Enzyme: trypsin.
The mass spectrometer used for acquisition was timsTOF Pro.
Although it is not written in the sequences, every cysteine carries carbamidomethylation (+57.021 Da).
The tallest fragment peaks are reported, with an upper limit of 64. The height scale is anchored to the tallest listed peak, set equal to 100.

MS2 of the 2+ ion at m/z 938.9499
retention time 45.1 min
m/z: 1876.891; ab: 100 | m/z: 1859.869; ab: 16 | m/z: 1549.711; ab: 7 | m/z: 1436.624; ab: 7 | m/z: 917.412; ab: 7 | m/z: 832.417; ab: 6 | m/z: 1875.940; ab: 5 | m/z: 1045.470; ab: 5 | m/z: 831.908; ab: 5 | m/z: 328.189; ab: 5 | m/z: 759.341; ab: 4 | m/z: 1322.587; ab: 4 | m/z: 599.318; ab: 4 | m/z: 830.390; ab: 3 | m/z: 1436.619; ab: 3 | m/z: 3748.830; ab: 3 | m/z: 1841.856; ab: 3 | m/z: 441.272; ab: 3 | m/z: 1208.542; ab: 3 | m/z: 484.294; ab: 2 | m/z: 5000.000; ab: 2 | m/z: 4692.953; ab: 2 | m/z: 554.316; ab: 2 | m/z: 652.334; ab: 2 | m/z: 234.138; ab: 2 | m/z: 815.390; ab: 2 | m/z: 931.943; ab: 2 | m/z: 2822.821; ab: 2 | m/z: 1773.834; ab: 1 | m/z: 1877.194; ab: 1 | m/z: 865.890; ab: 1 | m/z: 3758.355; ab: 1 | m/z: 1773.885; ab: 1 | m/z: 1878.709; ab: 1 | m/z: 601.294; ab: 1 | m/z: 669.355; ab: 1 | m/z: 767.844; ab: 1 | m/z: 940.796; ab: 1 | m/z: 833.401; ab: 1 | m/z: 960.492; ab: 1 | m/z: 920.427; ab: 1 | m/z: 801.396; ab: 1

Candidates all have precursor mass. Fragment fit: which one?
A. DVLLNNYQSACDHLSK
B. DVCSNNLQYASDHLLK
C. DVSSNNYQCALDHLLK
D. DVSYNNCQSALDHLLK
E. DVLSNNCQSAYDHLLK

Candidate A. The b and y ion matches total 17 for A, 2 for B, 2 for C, 2 for D and 4 for E.

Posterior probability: 99%
Explained peaks:
b3: 328.19
b4: 441.27
y4: 484.29
y5: 599.32
b6-NH3: 652.33
b6: 669.36
y6: 759.34
b7-NH3: 815.39
y7: 830.39
y14^2: 831.91
b7: 832.42
b15^2: 865.89
y8: 917.41
b8: 960.49
y9: 1045.47
y10: 1208.54
y11: 1322.59
y12: 1436.62
y13: 1549.71
p: 1876.89